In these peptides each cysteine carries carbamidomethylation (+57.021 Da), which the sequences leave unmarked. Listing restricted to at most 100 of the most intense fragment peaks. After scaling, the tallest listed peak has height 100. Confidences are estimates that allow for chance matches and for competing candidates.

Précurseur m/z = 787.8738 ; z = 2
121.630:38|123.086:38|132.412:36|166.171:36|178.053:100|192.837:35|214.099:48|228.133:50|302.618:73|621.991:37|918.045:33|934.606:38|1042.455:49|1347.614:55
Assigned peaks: y9 at 1042.455, y12 at 1347.614, b2 at 228.133
Candidate sequences:
1) VQAAYDSLNYDTSK, 60%

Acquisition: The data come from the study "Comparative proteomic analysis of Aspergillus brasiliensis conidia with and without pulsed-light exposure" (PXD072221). Taxonomy: Aspergillus brasiliensis CBS 101740. Experimental condition: strain: CBS 101740; material: conidia; treatment: untreated control; dose: 0 J/cm2. The protease here was trypsin. Acquisition was done on Q Exactive HF.